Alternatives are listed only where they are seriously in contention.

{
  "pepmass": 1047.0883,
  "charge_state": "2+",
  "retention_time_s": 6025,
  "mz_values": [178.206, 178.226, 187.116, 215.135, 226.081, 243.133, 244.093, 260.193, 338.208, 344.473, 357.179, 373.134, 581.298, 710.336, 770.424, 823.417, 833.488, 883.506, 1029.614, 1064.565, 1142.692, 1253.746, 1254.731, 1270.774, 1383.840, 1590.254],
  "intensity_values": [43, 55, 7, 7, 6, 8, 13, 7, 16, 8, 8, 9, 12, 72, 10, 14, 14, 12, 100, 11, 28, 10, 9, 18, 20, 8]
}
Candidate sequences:
1. [Gln->pyro-Glu]-QILENELQIPVSK[GG]MLLK, confident
Molecular formula: C94H161N23O28S | Monoisotopic mass: 2092.1602 Da | Precursor error: +0.9 ppm | Bond coverage: 8 of 16 | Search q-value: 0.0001 | Organism: Homo sapiens
Explained peaks:
* 1029.614 = y8
* 710.336 = b6
* 1142.692 = y9
* 1383.840 = y11
* 1270.774 = y10
* 338.208 = b3
* 833.488 = y6
* 823.417 = b7
* 244.093 = internal EN
* 581.298 = b5
* 1064.565 = b9
* 1253.746 = y10-NH3
* 770.424 = internal PVSK[GG]ML
* 373.134 = internal ENE
* 357.179 = internal LEN
* 243.133 = internal LE
* 260.193 = y2
* 226.081 = internal EN-H2O

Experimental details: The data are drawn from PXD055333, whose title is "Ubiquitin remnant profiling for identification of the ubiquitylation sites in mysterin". Sample source (organism): Homo sapiens. Sample conditions: strain: HEK293T; material: cells; genotype: mysterin RING finger and RZ finger mutant (H4014N/H4509A) overexpression; extract: K-ε-GG ubiquitin remnant peptide enrichment. Digest: trypsin. Fragmentation was carried out by HCD, with Orbitrap Fusion Lumos as the instrument.